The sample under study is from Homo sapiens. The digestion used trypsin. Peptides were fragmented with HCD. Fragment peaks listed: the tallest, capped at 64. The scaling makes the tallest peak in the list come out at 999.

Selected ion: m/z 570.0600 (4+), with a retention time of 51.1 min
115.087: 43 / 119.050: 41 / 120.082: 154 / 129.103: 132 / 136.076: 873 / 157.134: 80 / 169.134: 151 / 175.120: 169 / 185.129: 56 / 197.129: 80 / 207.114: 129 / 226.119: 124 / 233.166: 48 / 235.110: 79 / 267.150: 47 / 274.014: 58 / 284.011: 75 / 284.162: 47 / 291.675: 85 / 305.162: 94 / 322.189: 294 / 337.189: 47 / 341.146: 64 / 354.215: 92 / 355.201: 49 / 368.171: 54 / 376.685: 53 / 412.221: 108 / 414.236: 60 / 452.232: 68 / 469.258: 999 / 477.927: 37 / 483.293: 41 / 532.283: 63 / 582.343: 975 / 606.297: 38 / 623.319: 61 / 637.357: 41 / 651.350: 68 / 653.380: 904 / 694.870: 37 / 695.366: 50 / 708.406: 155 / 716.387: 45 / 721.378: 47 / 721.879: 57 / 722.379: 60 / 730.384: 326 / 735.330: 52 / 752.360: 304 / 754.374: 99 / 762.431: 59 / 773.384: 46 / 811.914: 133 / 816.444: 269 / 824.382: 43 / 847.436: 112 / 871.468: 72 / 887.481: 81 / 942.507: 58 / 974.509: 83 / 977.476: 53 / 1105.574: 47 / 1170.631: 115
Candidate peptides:
#1 (+42.01)-KKDPNEPQKPVSAYALFFR, probability 0.99
Modified residues: acetylation on the N-terminus; Chemical formula: C106H161N27O29; Calculated mass: 2276.1954 Da; Explained intensity: 70%; Bonds covered: 11 of 18; Order taken from the database: K1-D3, P4-E6, P7-K9, P10-V11
Matched peaks:
immonium F	120.08
immonium Y	136.08
AL-CO internal	157.13
PV-CO internal	169.13
y1	175.12
AL internal	185.13
PV internal	197.13
AY-CO internal	207.11
PQ internal	226.12
AY internal	235.11
PVS internal	284.16
y4++	291.68
y2-NH3	305.16
y2	322.19
PNE internal	341.15
PQK internal	354.22
PVSA internal	355.20
b3	414.24
y3-NH3	452.23
y3	469.26
y4	582.34
y5	653.38
b6	754.37
y13++	762.43
y6	816.44
y7	887.48
y8	974.51
y10	1170.63